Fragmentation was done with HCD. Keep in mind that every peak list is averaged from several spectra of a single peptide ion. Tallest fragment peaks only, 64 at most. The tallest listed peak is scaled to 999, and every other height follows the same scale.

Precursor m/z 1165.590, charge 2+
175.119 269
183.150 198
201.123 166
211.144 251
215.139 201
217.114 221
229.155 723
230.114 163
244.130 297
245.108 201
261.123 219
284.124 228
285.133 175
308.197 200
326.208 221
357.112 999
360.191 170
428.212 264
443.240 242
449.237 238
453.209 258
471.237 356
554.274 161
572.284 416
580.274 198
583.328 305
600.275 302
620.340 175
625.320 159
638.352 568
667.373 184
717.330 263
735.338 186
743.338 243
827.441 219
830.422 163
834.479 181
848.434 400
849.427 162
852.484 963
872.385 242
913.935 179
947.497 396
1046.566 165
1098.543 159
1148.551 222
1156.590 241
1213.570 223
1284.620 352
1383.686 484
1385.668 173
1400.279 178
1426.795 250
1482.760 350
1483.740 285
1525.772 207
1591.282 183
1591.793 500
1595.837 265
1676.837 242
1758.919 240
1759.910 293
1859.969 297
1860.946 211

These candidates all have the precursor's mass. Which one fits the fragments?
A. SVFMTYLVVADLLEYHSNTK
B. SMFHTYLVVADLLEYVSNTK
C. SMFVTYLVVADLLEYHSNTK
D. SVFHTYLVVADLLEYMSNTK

Answer: D

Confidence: 0.99
What each peak is: 1383.686: y12; 572.284: b5; 848.434: b7; 947.497: b8; 471.237: b4; 1284.620: y11; 1482.760: y13; 1859.969: y16; 1759.910: y15 isotope; 1483.740: y13 isotope; 1595.837: y14; 717.330: b6-H2O; 743.338: y6; 443.240: a4; 872.385: y7; 1156.590: prec-H2O 2+; 1758.919: y15; 449.237: y4; 1213.570: y10; 1860.946: y16 isotope; 580.274: y5; 735.338: b6; 1046.566: b9; 830.422: b7-H2O; 849.427: b7 isotope; 554.274: b5-H2O; 1098.543: y9